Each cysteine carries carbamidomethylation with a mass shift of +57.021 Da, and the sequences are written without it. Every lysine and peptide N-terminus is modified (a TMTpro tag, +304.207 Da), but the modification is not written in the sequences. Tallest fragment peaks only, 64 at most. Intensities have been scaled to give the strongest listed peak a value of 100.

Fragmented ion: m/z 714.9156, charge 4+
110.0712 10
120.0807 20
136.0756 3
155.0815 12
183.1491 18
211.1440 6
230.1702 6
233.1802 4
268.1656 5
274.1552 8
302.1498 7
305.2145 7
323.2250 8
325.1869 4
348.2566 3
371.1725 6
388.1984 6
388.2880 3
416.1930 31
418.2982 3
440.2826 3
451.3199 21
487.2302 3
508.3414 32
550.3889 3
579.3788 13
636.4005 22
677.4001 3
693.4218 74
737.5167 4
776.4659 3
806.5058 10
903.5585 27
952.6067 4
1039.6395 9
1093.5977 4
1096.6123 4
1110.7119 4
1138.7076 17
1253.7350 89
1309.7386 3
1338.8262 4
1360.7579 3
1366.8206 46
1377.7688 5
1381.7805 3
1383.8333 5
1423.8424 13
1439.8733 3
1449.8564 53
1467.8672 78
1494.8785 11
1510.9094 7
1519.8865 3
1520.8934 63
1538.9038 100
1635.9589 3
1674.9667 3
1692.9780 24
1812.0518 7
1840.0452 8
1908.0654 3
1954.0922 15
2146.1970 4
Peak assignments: 451.32: y1, 508.34: y2, 579.38: y3, 636.40: y4, 693.42: y5, 806.51: y6, 903.56: y7, 737.52: b1, 952.61: b3, 1039.64: b4, 1138.71: b5, 1253.74: b6, 1366.82: b7, 1467.87: b8, 1538.90: b9, 1635.96: b10, 1692.98: b11, 1840.05: b12, 1954.09: b13, 1449.86: b8-H2O, 1520.89: b9-H2O, 1674.97: b11-H2O, 1110.71: a5, 1338.83: a7, 1439.87: a8, 1510.91: a9, 1812.05: a12, 155.08: int PG, 183.15: int PL-CO, 211.14: int PL, 268.17: int PLG, 302.15: int PGF, 325.19: int NPL, 416.19: int PGFN, 120.08: Imm-F, 305.21: cleaved tag
Peptide call: KSQSVDITAPGFNPLGGAGK
Confidence: 99%
Modifications: only the fixed ones
Molecular formula: C109[13C]21H213N27[15N]6O37
Monoisotopic mass: 2855.6327 Da
Precursor mass error: +0.2 ppm
Backbone bonds with an ion: 18 of 19
Protein's organism: Rattus norvegicus
Observed mass: 2855.633 Da

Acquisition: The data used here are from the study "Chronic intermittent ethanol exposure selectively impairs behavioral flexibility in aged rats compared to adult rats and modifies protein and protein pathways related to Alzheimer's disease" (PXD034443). Organism of origin: Rattus norvegicus. Sample conditions: material: hippocampus; time: aged (70 weeks old at start); tmt mix: ethanol gavage and water gavage rats; fraction: 16. Proteolytic enzyme: trypsin. MS used: Q Exactive HF.